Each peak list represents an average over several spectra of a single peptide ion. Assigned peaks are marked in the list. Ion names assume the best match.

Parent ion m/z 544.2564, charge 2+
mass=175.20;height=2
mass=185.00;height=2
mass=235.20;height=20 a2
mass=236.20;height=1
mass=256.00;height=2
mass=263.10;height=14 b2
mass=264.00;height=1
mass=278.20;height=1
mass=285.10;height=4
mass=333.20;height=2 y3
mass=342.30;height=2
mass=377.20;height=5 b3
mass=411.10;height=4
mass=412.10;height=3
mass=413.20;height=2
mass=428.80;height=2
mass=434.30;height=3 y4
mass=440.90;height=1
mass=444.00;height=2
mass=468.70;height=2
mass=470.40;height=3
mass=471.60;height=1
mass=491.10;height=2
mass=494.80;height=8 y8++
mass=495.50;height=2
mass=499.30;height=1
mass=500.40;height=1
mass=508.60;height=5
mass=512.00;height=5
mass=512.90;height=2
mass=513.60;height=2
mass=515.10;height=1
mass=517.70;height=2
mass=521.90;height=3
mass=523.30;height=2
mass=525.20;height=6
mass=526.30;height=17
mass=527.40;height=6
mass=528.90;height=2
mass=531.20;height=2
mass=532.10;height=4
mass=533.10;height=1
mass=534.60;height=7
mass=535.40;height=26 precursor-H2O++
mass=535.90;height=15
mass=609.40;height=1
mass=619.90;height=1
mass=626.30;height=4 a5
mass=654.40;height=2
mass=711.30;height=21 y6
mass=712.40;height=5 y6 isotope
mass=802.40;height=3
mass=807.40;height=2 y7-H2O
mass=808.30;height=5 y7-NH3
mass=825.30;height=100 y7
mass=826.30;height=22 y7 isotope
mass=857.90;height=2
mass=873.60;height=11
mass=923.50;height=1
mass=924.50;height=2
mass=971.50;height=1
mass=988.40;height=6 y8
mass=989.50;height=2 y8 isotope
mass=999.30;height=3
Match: VYNYNTGEK (0.99)
Mods: none; Calculated monoisotopic mass: 1086.4982 Da; Matched intensity: 62%; Bond coverage: 5 of 8; Taxon: Schizosaccharomyces pombe

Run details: The origin of the sample is Schizosaccharomyces pombe. The peptide ions were fragmented by CID. The fragment scans are low resolution (about ±0.5 m/z).